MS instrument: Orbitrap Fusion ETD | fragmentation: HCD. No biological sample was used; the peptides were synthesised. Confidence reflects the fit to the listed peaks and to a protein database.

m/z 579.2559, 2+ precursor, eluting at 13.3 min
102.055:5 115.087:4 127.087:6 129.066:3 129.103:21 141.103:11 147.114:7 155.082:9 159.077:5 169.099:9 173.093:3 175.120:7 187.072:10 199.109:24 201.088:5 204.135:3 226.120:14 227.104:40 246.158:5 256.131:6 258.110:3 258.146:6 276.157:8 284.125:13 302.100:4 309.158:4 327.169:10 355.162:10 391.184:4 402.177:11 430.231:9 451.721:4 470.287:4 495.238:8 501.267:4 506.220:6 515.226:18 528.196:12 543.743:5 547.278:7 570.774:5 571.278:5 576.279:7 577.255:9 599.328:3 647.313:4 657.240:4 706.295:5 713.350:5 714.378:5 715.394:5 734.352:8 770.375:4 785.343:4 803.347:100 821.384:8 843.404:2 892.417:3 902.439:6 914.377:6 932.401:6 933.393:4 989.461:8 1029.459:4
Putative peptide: GAPEPEGEDEK
Estimated probability: 99%
Modified residues: none | Mass error: +7.6 ppm | Explained intensity: 51% | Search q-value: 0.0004 | Residues whose order the peaks leave open: G1-A2, G7-E8
Assignments: 803.347: y7+, 129.103: y1-H2O+, 515.226: y9++, 226.120: b3+, 284.125: PEG internal, 528.196: PEGED internal, 402.177: y7++, 327.169: a4+, 355.162: b4+, 577.255: y5+, 276.157: y2+, 147.114: y1+, 914.377: y8-H2O+, 506.220: y9-H2O++, 258.146: y2-H2O+, 932.401: y8+, 102.055: immonium E, 706.295: y6+, 933.393: y8+ isotope, 785.343: y7-H2O+, 391.184: y3+, 302.100: GED internal, 657.240: PEGEDE internal, 129.066: b2+